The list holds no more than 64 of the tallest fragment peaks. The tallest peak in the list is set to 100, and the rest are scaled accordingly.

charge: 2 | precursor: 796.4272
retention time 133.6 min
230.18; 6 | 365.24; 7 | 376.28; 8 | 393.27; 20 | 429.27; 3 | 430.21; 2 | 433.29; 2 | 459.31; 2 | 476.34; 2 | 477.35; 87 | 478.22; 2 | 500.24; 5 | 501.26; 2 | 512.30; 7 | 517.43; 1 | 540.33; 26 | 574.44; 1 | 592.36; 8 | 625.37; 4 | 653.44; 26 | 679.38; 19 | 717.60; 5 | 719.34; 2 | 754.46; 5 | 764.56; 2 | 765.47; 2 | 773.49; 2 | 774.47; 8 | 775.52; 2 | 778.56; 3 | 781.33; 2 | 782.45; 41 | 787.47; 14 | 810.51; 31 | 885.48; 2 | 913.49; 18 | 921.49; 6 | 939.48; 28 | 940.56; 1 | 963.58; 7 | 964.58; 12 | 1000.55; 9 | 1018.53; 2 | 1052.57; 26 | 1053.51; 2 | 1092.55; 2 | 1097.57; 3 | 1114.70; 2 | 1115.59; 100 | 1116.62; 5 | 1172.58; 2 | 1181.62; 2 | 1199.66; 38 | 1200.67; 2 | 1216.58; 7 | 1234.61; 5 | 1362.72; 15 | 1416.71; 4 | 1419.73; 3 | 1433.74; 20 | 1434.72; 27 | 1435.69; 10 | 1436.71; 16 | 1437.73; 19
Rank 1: (tmt)-YFLEMSDTK(tmt), probability 99%
Mods: a TMT 6/10/11-plex tag on the N-terminus and a TMT 6/10/11-plex tag on K9 | Formula: C67[13C]8H116N12[15N]2O21S | Error: +1.8 ppm | Explained intensity: 74% | Cleavages seen: 8 of 8 | Protein match: Protein kinase C theta type (PRKCQ, Q04759) | Location: 121-129 | Organism: Homo sapiens
Matched peaks: 376.28 (y1); 477.35 (y2); 592.36 (y3); 679.38 (y4); 810.51 (y5); 939.48 (y6); 1052.57 (y7); 1199.66 (y8); 393.27 (b1); 540.33 (b2); 653.44 (b3); 782.45 (b4); 913.49 (b5); 1000.55 (b6); 1115.59 (b7); 1216.58 (b8); 459.31 (y2-18); 921.49 (y6-18); 1181.62 (y8-18); 764.56 (b4-18); 1097.57 (b7-18); 365.24 (a1); 512.30 (a2); 625.37 (a3); 754.46 (a4); 885.48 (a5); 787.47 (precursor-18^2+); 478.22 (y2 M+1); 940.56 (y6 M+1); 1053.51 (y7 M+1); 1116.62 (b7 M+1); 1200.67 (y8 M+1)

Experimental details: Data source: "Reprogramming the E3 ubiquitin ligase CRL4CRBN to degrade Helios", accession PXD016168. The sample material stems from Homo sapiens. Recorded for this sample: run type: fraction series; strain: Jurkat; material: cells; health: T-cell acute lymphoblastic leukemia cell line; time: 4 hours; tmt channels: vehicle (DMSO) x3, ALV1 1 µM, ALV2 1 µM; fraction: 7. The digestion used trypsin. MS/MS on Orbitrap Fusion Lumos, fragmentation by CID. Fragment tolerance: 0.5 m/z.